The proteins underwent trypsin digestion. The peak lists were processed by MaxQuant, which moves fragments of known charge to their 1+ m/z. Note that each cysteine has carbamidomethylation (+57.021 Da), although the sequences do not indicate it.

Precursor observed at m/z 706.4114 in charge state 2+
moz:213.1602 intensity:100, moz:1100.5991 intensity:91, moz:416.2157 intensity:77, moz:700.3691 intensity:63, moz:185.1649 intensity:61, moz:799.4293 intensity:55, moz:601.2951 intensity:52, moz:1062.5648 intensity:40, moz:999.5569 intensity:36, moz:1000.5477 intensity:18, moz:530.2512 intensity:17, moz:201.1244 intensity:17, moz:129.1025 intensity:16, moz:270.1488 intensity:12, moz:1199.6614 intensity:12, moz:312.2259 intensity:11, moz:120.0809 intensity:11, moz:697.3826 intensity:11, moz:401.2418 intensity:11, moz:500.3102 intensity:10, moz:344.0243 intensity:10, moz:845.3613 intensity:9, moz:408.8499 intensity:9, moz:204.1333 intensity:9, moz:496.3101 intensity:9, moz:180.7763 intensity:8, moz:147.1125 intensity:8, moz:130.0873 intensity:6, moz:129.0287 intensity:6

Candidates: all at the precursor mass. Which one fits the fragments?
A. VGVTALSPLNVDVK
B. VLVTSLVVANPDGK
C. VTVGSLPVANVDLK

Pick B, VLVTSLVVANPDGK. Matched b and y ions: 1 for A, 13 for B and 2 for C.

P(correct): 0.99
Marked peaks:
129.1025: y1-H2O
130.0873: y1-NH3
147.1125: y1
185.1649: a2
201.1244: int(VT)
204.1333: y2
213.1602: b2
312.2259: b3
401.2418: int(LVTS)
416.2157: y4
500.3102: b5
530.2512: y5
601.2951: y6
700.3691: y7
799.4293: y8
999.5569: y10
1100.5991: y11
1199.6614: y12